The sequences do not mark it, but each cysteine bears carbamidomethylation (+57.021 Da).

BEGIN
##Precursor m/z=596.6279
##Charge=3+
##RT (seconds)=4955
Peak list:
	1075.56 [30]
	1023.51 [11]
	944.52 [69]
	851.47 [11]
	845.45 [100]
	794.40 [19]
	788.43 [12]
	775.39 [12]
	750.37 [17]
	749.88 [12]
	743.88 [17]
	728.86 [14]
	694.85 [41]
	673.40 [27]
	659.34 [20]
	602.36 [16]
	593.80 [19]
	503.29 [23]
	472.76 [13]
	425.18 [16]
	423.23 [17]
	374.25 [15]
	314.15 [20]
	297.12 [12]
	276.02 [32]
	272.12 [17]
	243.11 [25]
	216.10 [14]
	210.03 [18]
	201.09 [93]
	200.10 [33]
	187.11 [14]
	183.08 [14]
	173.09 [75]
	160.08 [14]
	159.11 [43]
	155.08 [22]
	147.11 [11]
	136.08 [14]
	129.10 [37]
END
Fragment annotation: 374.25 is y(3), 503.29 is y(4), 602.36 is y(5), 673.40 is y(6), 788.43 is y(7), 845.45 is y(8), 423.23 is y(8)(2+), 944.52 is y(9), 472.76 is y(9)(2+), 1075.56 is y(10), 659.34 is y(12)(2+), 694.85 is y(13)(2+), 794.40 is y(15)(2+), 201.09 is b(2), 272.12 is b(3), 593.80 is y(11)-NH3(2+), 749.88 is y(14)-H2O(2+), 750.37 is y(14)-NH3(2+), 183.08 is b(2)-H2O, 173.09 is a(2), 200.10 is internal AQ, 243.11 is internal NQ, 314.15 is internal QAN
Possible sequences:
1. AEAQANQMVGDAVEKAR [confident, 99%]
Modified residues: none; Formula: C72H122N24O27S; Mass error: -0.7 ppm; Matched intensity: 70%; Cleavages seen: 12 of 16; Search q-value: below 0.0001; Observed mass: 1786.862 Da; Order not shown by the fragments: A1-E2, N6-Q7, K15-R17

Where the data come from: Derived from Staphylococcus aureus. Recorded for this sample: material: cytoplasmic proteins; method: label-free nanoLC-MS/MS. Digestion was done with trypsin.